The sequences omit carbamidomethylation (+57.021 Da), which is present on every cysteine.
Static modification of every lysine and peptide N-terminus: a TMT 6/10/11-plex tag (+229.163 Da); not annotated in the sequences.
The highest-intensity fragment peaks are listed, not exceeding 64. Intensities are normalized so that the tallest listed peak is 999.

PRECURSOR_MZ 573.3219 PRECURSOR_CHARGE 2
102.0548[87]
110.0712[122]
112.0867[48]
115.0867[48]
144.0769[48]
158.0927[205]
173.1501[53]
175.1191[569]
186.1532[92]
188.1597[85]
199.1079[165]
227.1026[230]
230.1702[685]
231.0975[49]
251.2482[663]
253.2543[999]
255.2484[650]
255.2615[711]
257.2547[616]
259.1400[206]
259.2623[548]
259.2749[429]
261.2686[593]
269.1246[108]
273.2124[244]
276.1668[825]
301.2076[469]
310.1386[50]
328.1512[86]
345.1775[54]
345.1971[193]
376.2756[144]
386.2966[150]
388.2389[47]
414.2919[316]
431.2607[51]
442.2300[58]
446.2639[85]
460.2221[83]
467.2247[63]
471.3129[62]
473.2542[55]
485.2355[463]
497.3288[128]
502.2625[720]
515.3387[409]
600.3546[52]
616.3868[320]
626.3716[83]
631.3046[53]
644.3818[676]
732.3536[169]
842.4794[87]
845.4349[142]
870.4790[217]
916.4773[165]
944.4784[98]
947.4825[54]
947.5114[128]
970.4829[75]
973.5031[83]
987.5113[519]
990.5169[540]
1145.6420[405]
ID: AITEPETR, high, 99%
Calculated monoisotopic mass: 1144.6291 Da | Mass error: +0.1 ppm | Intensity explained: 47% | Protein: Serine/threonine-protein kinase PLK (MGAL_10B040070, A0A8B6GCK2) | Protein's organism: Mytilus galloprovincialis | Measured neutral mass: 1144.629 Da
Peak identities: 276.1668 is y2; 502.2625 is y4; 230.1702 is tag ion; 644.3818 is b4; 175.1191 is y1; 301.2076 is b1; 485.2355 is y4-NH3; 515.3387 is b3; 1145.6420 is parent; 616.3868 is a4; 414.2919 is b2; 273.2124 is a1; 870.4790 is b6; 259.1400 is y2-NH3; 158.0927 is y1-NH3; 732.3536 is y6; 386.2966 is a2; 845.4349 is y7; 497.3288 is b3-H2O; 842.4794 is a6; 102.0548 is imm. E; 328.1512 is internal TEP; 626.3716 is b4-H2O; 631.3046 is y5; 310.1386 is internal TEP-H2O; 112.0867 is imm. R-NH3

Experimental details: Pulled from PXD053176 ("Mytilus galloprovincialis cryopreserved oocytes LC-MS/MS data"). In terms of species, the sample is from Mytilus galloprovincialis. Experimental condition: material: oocytes; multiplexed conditions: seawater control, DMSO 1.5 M, ethylene glycol 1.5 M, each cryoprotectant with flash freezing or monitored slow freezing; fraction: 1. enzyme=trypsin. Acquisition was done on LTQ Orbitrap Elite.